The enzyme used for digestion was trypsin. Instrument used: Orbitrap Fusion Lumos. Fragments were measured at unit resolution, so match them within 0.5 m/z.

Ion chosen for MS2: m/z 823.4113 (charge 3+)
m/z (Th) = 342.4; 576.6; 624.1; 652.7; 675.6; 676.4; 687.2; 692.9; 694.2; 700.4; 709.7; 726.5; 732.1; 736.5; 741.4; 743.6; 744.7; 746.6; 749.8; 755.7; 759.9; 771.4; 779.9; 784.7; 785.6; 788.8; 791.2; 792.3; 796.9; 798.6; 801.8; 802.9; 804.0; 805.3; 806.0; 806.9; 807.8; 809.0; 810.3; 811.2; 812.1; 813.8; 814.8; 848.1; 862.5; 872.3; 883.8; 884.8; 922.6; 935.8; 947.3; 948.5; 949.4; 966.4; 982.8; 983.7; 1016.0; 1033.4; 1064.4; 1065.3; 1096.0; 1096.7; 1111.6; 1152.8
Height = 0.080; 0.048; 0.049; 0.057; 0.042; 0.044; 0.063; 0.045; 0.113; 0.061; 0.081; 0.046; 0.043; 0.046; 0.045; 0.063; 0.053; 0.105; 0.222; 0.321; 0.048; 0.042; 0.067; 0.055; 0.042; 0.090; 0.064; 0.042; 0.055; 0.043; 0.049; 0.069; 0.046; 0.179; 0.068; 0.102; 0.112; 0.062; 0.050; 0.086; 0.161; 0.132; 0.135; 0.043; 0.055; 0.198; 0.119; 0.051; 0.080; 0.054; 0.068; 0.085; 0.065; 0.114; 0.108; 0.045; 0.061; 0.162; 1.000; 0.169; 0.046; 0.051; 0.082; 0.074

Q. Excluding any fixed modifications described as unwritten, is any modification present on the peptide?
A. No reportable modification.

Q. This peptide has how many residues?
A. 25 residues.

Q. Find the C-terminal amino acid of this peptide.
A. Lysine, K.

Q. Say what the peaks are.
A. 576.6 is y6; 675.6 is y7 +V; 746.6 is y8 +A; 883.8 is y9 +H; 982.8 is y10 +V; 687.2 is y14^2+; 872.3 is y18^2+; 922.6 is y19^2+ +T; 966.4 is y20^2+ +S; 1064.4 is y22^2+ +PV; 755.7 is y23^3+ +H; 342.4 is b3 +FGH; 726.5 is b7; 1096.7 is b11; 947.3 is b19^2+; 1033.4 is b21^2+ +GD; 814.8 is y17-H2O^2+; 884.8 is y9 isotope; 983.7 is y10 isotope

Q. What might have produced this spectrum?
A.
1. FGHPVSTPGSEGYGIVHAVGDGVTK	99%

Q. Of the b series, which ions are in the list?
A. b3, b7, b11, b19 and b21.

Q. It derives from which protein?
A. Enoyl reductase (ER) domain-containing protein (SELMODRAFT_268499, D8SES2), residues 58 to 82 (other genes whose proteins hold it: 1).

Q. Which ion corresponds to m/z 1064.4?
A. The peak at m/z 1064.4 belongs to y22^2+, i.e. the last 22 residues (PVSTPGSEGYGIVHAVGDGVTK), charge 2+.

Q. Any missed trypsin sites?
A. Zero missed sites.